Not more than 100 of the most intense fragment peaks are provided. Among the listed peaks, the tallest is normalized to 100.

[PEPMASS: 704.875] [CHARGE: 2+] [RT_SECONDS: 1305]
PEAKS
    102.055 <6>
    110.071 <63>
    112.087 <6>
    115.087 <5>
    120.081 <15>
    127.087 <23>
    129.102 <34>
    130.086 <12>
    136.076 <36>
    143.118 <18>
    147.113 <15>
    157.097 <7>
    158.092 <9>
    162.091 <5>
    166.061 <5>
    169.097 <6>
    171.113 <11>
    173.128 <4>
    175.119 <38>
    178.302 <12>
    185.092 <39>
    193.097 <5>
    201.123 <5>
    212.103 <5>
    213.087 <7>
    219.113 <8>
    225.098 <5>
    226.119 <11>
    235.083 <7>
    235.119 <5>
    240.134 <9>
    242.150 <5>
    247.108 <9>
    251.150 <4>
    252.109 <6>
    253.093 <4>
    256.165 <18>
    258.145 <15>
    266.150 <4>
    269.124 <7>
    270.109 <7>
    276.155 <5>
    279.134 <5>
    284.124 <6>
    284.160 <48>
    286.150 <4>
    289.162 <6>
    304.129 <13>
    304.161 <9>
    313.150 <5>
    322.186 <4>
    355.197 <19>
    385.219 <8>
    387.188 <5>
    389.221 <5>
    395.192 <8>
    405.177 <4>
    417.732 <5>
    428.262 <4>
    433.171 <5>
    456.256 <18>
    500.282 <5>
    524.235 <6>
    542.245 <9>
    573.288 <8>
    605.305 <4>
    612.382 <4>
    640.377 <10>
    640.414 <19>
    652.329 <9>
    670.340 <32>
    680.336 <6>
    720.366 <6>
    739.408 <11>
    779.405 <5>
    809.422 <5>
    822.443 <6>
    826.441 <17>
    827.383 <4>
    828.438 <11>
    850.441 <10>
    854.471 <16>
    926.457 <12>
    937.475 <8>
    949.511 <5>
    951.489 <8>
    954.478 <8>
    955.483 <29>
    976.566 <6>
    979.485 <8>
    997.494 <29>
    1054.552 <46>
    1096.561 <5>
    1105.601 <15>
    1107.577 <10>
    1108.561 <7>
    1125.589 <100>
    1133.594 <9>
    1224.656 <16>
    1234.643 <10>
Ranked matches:
1) [Acetyl]-AAVAVERPPAEEK (0.99)
PTMs: acetylation on the N-terminus | Calculated mass: 1407.7358 Da | Backbone bonds with an ion: 9 of 12 | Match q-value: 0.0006 | Neutral mass: 1407.735 Da | Order not fixed by the main ion series: A1-A2, P9-E11
Fragment ions: 102.055 = immonium E, 112.087 = immonium R-NH3, 129.102 = y1-H2O, 130.086 = y1-NH3, 147.113 = y1, 157.097 = a2, 185.092 = b2, 242.150 = int AVA, 256.165 = a3, 258.145 = y2-H2O, 266.150 = b3-H2O, 276.155 = y2, 284.160 = b3, 355.197 = b4, 385.219 = int VER, 387.188 = y3-H2O, 395.192 = int PPAE, 456.256 = int AVER, 524.235 = int PPAEE, 573.288 = y5, 652.329 = y6-H2O, 670.340 = y6, 739.408 = b7, 809.422 = y7-NH3, 826.441 = y7, 937.475 = y8-H2O, 955.483 = y8, 1054.552 = y9, 1105.601 = a11, 1107.577 = y10-H2O, 1108.561 = y10-NH3, 1125.589 = y10, 1133.594 = b11, 1224.656 = y11

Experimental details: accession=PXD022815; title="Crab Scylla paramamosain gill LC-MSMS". Sample organism: Scylla paramamosain. The sample was digested using trypsin. Instrument: Orbitrap Fusion Lumos; fragmentation: HCD.